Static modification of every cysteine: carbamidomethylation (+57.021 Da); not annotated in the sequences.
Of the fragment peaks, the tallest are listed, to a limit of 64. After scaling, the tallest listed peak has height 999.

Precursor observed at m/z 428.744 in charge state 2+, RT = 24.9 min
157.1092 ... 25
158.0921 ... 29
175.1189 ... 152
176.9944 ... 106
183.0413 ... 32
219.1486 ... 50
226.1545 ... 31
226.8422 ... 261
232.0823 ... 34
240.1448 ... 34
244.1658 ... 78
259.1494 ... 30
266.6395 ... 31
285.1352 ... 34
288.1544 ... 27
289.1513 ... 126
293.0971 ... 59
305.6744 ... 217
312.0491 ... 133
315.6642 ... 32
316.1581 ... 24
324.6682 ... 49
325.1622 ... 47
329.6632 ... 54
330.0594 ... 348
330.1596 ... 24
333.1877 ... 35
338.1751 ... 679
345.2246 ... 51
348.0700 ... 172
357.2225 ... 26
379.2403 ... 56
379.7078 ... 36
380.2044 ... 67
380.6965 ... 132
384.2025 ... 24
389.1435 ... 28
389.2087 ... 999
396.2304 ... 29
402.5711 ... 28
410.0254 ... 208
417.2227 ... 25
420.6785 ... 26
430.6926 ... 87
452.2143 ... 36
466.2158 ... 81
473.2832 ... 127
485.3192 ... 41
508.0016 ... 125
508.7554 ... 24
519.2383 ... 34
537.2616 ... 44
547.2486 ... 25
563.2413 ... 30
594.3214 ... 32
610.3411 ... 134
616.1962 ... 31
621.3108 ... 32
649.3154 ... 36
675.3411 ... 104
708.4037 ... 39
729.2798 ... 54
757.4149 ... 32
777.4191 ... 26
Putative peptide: VFHQLGR
Match confidence: 90%
Alternative assignments: n/a
Modifications: none
Chemical formula: C39H61N13O9
Monoisotopic mass: 855.4715 Da
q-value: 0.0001
From protein: tRNA-2-methylthio-N(6)-dimethylallyladenosine synthase (miaB, P0AEI3)
Position in protein: 59-65
Species: Escherichia coli
Neutral mass: 855.473 Da
Order not fixed by the main ion series: L5-G6
Fragment assignments: y1-H2O = 157.1092, y1-NH3 = 158.0921, y1 = 175.1189, a2 = 219.1486, y5²⁺ = 305.6744, y3 = 345.2246, b3 = 384.2025, y4 = 473.2832, y5 = 610.3411, y6 = 757.4149

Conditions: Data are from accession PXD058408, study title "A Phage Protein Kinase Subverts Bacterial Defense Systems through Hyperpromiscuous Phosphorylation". In terms of species, the sample is from Escherichia coli. The study asks how the T7 phage kinase (T7K, gene 0.7) counteracts bacterial defences, using phosphoproteomics of E. coli infected with wild-type T7 and kinase mutants, other phages, or carrying defence systems. The design includes uninfected controls, kinase knockout and catalytic-dead T7 mutants, time courses, and three biological replicates per infection state. Conditions of this sample: material: cells. The protease here was trypsin. The experiment used HCD for fragmentation.